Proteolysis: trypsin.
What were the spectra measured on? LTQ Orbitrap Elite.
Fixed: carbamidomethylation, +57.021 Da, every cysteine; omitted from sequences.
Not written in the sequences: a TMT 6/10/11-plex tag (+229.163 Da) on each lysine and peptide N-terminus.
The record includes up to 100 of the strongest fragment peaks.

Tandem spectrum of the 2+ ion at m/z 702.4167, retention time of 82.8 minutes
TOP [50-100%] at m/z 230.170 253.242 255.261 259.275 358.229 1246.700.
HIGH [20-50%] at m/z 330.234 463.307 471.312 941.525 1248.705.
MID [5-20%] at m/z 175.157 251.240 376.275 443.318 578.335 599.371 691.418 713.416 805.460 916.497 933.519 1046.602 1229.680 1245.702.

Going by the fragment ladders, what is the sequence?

Precursor: m/z 702.4167; charge: 2+; neutral mass: 1402.819 Da.

y series read C-terminus first; origin at water plus a proton (19.018):
y1 376.275: +357.257 = K(+229.16)
y2 463.307: +87.032 = S
y3 578.335: +115.028 = D
y4 691.418: +113.083 = L/I
y5 805.460: +114.042 = N
y6 933.519: +128.059 = Q
y7 1046.602: +113.083 = L/I
Difference between MH+ and the last y ion: 357.22 = Q with the terminal +229.16

b fragments, read from the N-terminus, starting with one proton (1.007):
b1 358.229: +357.222 = Q with the terminal +229.16
b2 471.312: +113.083 = L/I
b3 599.371: +128.059 = Q
b4 713.416: +114.045 = N
b6 941.525: +228.109 = a gap, perhaps D + L/I, or E + V, or M + P
Between the last b ion and the whole peptide (MH+ - H2O): 444.29 = a gap, perhaps K(+229.16) + S

Match: QIQNLDSK, calculated mass 1402.819 Da. Note that the steps do not separate L from I.

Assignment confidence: confident, 99%
Peak annotations: tag ion = 230.170; a1 = 330.234; b1 = 358.229; y1 = 376.275; a2 = 443.318; y2 = 463.307; b2 = 471.312; y3 = 578.335; b3 = 599.371; y4 = 691.418; b4 = 713.416; y5 = 805.460; y6-NH3 = 916.497; y6 = 933.519; b6 = 941.525; y7 = 1046.602